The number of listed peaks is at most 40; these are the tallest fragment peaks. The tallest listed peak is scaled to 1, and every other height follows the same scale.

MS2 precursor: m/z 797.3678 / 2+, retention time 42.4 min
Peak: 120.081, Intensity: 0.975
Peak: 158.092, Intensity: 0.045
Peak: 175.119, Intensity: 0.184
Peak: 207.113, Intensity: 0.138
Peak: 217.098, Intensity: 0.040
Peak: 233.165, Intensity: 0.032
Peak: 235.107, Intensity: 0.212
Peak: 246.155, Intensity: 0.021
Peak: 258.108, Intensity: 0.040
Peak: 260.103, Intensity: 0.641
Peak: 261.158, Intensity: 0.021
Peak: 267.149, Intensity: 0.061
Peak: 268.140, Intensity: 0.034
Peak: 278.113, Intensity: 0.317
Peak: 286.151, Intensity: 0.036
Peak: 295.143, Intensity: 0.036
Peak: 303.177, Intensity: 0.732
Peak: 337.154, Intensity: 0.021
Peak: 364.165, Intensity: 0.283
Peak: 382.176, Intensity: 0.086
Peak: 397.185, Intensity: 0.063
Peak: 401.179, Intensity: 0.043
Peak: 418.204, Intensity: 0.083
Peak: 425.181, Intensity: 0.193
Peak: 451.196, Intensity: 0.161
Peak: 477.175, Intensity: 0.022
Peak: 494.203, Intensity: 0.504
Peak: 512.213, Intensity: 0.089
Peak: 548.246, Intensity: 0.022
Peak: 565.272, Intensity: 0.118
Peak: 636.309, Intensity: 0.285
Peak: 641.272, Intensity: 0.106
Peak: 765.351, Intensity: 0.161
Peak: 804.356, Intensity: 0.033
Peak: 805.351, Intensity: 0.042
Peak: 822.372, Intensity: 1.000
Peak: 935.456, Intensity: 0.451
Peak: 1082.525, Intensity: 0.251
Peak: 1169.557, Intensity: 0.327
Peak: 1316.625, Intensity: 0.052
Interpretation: [+43.0058]-SFFSFLGEAFDGAR
Est. probability: 0.90
Chemical formula: C74H100N18O22 | Explained intensity: 97% | Bonds covered: 12 of 13 | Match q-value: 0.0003 | Observed mass: 1592.721 Da | Order taken from the database: S1-F2
Labelled peaks: 822.372 = y8, 120.081 = Imm-F, 303.177 = y3, 260.103 = b2-H2O, 494.203 = b4-H2O, 935.456 = y9, 1169.557 = y11, 278.113 = b2, 636.309 = y6, 364.165 = internal FFS-H2O, 1082.525 = y10, 235.107 = internal FS, 425.181 = b3, 175.119 = y1, 765.351 = y7, 207.113 = internal FS-CO, 565.272 = y5, 641.272 = b5-H2O, 512.213 = b4, 382.176 = internal FFS, 418.204 = y4, 397.185 = a3, 267.149 = internal FF-CO, 1316.625 = y12, 158.092 = y1-NH3, 401.179 = y4-NH3, 805.351 = y8-NH3, 258.108 = internal GEA, 217.098 = internal FS-H2O, 286.151 = y3-NH3, 295.143 = internal FF, 804.356 = y8-H2O, 233.165 = internal FL-CO, 548.246 = y5-NH3, 246.155 = y2, 261.158 = internal FL

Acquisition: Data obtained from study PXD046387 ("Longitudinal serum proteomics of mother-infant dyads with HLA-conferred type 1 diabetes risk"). Species: Homo sapiens. Sample conditions: material: serum; clinical group: HLA-conferred type 1 diabetes risk; time: time of delivery. Proteolysis: trypsin. The mass spectrometer used was Q Exactive HF, with HCD as the fragmentation method.